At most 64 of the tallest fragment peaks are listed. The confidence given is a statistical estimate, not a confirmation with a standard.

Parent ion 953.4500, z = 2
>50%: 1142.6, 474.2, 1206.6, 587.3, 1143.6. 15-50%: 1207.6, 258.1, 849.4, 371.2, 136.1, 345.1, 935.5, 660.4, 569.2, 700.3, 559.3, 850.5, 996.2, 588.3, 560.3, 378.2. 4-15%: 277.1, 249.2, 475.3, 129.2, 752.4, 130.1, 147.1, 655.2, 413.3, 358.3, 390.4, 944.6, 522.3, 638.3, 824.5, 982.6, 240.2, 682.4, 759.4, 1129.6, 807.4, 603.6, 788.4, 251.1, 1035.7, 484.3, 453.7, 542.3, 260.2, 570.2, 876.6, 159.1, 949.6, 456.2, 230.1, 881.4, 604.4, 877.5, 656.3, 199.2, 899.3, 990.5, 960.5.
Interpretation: SEQEIIPLM[+15.9949]PTEEMSR 98%
Mods: oxidation on M9
Matched intensity: 43%
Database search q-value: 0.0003
Observed mass: 1904.885 Da
Residues the ladder does not order: S1-Q3, P7-M9, T11-E12, E13-R16
Fragment assignments: {"y4": 522.3, "y6 +TE": 752.4, "y7 +P": 849.4, "y10 +PLM[+15.9949]": 1206.6, "y11++ +I": 660.4, "b3 +SEQ": 345.1, "b4 +E": 474.2, "b5 +I": 587.3, "b6 +I": 700.3, "b4-H2O": 456.2, "b5-H2O": 569.2, "b6-H2O": 682.4, "a5": 559.3, "prec-H2O++": 944.6, "b4 isotope": 475.3, "b5 isotope": 588.3, "y7 isotope": 850.5, "y10 isotope": 1207.6}

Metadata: enzyme=trypsin. Acquisition details: instrument Orbitrap Fusion, fragmentation HCD. Expect fragment mass errors of up to 0.5 m/z.